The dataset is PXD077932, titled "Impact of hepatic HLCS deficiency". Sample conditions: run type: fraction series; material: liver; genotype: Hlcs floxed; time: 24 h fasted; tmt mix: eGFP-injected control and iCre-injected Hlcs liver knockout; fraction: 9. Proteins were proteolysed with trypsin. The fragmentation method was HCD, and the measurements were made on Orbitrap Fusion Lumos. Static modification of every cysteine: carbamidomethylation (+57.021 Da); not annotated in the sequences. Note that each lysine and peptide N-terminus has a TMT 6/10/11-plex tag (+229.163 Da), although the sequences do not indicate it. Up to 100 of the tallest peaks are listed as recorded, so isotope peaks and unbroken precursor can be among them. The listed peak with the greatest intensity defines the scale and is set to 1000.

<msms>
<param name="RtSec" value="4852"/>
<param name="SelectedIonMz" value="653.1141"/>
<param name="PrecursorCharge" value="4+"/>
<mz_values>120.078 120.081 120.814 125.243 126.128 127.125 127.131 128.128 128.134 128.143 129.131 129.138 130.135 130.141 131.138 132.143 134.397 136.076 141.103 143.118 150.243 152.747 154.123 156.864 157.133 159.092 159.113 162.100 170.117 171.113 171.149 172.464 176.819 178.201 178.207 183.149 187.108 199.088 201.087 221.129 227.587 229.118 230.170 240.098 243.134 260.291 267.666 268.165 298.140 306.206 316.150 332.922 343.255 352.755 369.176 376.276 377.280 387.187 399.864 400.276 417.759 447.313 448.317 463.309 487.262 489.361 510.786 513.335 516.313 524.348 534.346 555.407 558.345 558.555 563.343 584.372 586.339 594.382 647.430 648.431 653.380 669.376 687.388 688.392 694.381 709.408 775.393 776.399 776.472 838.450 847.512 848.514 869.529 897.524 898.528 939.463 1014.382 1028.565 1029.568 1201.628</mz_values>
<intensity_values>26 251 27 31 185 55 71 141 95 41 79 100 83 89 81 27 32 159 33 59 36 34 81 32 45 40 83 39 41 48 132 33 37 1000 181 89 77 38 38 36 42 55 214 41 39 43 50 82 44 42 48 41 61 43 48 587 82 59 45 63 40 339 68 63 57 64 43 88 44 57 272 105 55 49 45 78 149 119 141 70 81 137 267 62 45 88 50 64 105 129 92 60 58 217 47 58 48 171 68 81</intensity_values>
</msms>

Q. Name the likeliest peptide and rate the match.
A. GIGETPIMPLGISYIEDFAK
Conf.: 0.99

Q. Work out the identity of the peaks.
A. Imm-F 120.081; reporter ion 126.128; reporter ion 127.125; reporter ion 127.131; reporter ion 128.128; reporter ion 128.134; reporter ion 129.131; reporter ion 129.138; reporter ion 130.135; reporter ion 130.141; reporter ion 131.138; Imm-Y 136.076; cleaved tag 230.170; internal PLG 268.165; y1 376.276; y1 M+1 377.280; b2 400.276; y2 447.313; y2 M+1 448.317; a4 558.345; b4 586.339; y3 594.382; b5-H2O 669.376; b5 687.388; b5 M+1 688.392; y4 709.408; y5 838.450; a7 869.529; b7 897.524; b7 M+1 898.528; b8 1028.565; b8 M+1 1029.568; y8 1201.628

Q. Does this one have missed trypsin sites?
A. There are none.

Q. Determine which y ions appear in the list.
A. y1, y2, y3, y4, y5 and y8.

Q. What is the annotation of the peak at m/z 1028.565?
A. The peak at m/z 1028.565 is b8: the first 8 residues (GIGETPIM), charge 1+.